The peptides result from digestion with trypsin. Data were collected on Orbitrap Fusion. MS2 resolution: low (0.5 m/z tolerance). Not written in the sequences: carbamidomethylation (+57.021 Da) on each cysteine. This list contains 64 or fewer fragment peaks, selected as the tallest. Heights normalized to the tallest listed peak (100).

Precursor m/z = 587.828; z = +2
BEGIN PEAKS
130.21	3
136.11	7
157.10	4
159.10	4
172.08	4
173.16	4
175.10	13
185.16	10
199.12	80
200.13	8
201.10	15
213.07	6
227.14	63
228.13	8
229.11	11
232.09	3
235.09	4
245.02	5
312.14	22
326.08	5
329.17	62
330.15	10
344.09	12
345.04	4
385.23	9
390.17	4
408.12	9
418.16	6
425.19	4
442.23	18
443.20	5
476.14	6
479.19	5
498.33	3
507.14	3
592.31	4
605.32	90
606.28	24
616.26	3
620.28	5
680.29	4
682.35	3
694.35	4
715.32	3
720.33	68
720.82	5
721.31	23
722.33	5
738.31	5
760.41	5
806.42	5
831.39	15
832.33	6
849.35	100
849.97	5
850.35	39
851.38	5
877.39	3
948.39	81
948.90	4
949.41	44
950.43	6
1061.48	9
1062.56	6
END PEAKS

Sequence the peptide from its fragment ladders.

Taking the precursor at m/z 587.828 with its charge of 2+, we get a neutral mass of 1173.641 Da.

y series from the C-terminal end, starting value H2O + H+ (19.018):
y1 175.10: +156.08 = R
y2 232.09: +56.99 = G
y3 329.17: +97.08 = P
y4 442.23: +113.06 = L/I
y5 605.32: +163.09 = Y
y6 720.33: +115.01 = D
y7 849.35: +129.02 = E
y8 948.39: +99.04 = V
y9 1061.48: +113.09 = L/I
Last y ion to whole peptide (MH+): 113.17 = L/I

With a proton (1.007) as the starting point, the b ladder from the N-terminus reads:
b2 227.14: +226.13 = tentatively E + P, or L/I + L/I, order unknown
b3 326.08: +98.94 = V

Calculated mass 1173.639 Da; matched peptide LLVEDYIPGR. Caveat: nothing in these steps tells L from I.

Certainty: 99%
Identified fragments: {"849.35": "y7", "605.32": "y5", "948.39": "y8", "199.12": "a2", "720.33": "y6", "227.14": "b2", "329.17": "y3", "606.28": "y5 iso1", "312.14": "y3-NH3", "442.23": "y4", "831.39": "y7-H2O", "175.10": "y1", "1061.48": "y9", "136.11": "immonium Y", "1062.56": "y9 iso1", "443.20": "y4 iso1", "326.08": "b3", "157.10": "y1-H2O", "715.32": "b6-H2O", "232.09": "y2"}